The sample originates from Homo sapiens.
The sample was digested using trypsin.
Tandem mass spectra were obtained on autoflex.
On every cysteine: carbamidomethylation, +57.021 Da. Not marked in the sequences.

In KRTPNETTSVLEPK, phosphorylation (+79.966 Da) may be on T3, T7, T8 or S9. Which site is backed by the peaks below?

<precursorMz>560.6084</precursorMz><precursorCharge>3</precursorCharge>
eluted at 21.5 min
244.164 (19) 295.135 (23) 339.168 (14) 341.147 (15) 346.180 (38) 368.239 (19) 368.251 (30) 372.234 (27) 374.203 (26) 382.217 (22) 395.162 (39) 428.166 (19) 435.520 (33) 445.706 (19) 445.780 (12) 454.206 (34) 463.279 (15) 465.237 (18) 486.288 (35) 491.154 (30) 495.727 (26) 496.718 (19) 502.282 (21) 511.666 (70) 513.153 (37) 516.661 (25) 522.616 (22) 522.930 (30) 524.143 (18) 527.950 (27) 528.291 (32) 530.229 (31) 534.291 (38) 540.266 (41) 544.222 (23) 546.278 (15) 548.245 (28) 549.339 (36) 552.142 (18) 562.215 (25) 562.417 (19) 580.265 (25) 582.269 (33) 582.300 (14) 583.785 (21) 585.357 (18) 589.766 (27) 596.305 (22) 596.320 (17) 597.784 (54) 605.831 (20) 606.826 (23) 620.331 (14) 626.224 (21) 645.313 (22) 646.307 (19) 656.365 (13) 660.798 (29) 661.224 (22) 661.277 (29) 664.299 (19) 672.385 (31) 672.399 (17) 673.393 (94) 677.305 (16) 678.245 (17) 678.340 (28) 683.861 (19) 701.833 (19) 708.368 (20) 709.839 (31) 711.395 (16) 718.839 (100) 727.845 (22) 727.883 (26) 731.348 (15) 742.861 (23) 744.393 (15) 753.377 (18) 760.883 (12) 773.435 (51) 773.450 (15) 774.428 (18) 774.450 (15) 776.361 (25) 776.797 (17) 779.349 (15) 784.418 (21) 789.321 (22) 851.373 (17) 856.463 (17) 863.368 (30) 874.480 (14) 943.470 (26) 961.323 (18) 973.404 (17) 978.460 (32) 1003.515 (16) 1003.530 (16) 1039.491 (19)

Site: T3. Peptide: KRT(ph)PNETTSVLEPK. The signal assigned to b5 at 677.305, y8 at 874.480 and y9 at 1003.530 is compatible with T3 and not with T7. Supporting ion data: b7(2+) at 454.206, y7 at 773.435 and y9 at 1003.530. Fit: T3, not T8. The modification must be on T3, not on S9, to fit b7(2+) at 454.206, y6 at 672.399 and y7 at 773.435.

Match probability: 0.99
Ions assigned: {"y2": 244.164, "b3-H3PO4": 368.239, "b6-NH3(2+)": 395.162, "b7(2+)": 454.206, "y4": 486.288, "b8-H2O(2+)": 495.727, "prec-H3PO4(3+)": 527.950, "b9(2+)": 548.245, "y5": 585.357, "b10(2+)": 597.784, "b11-H2O(2+)": 645.313, "y6": 672.399, "b5": 677.305, "b6-H3PO4": 708.368, "b12-H2O(2+)": 709.839, "b12(2+)": 718.839, "y7": 773.435, "y13(2+)": 776.361, "b6-NH3": 789.321, "y8-H2O": 856.463, "y8": 874.480, "y9": 1003.530}